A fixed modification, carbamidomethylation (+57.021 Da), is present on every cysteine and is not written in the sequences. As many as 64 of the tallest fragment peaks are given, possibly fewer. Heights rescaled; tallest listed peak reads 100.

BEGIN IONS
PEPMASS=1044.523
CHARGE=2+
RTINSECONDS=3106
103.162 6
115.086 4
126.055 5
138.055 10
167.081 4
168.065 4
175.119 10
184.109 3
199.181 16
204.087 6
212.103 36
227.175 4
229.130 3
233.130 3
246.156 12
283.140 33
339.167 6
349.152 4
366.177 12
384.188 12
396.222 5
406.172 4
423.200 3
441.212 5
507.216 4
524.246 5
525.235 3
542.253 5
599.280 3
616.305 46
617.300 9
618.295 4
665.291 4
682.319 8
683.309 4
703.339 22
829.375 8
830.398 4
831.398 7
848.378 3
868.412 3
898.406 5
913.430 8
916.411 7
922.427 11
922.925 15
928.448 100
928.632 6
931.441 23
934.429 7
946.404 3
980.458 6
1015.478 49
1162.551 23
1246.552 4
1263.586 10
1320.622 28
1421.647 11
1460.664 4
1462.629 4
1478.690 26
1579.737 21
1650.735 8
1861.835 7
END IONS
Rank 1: LIPNATGTGTFSPGASPGSEAR, 99%
Formula: C89H142N26O32; Calculated monoisotopic mass: 2087.0283 Da; Matched intensity: 71%; Bonds covered: 13 of 21; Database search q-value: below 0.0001; Protein's organism: Homo sapiens; Stretches of unproven order: P3-A5, G7-T8, G14-A15, P17-E20
Peaks accounted for: {"y(1)+": 175.119, "y(2)+": 246.156, "y(6)+": 616.305, "y(7)+": 703.339, "y(9)+": 831.398, "y(10)+": 928.448, "y(11)+": 1015.478, "y(12)+": 1162.551, "y(13)+": 1263.586, "y(14)+": 1320.622, "y(16)+": 1478.690, "y(17)+": 1579.737, "y(20)++": 931.441, "b(2)+": 227.175, "y(2)-NH3+": 229.130, "y(6)-NH3+": 599.280, "y(16)-H2O+": 1460.664, "y(20)-H2O++": 922.427, "y(20)-NH3++": 922.925, "a(2)+": 199.181, "internal PN-CO": 184.109, "internal PN": 212.103, "internal PNA": 283.140, "internal PNAT": 384.188, "internal IPNA": 396.222, "internal PNATG": 441.212}

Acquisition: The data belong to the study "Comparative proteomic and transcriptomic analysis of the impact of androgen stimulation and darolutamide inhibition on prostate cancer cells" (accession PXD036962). The analysed material came from Homo sapiens. Conditions of this sample: strain: VCaP; material: prostate cancer cell line. Protease: trypsin. Setup: Q Exactive Plus, HCD.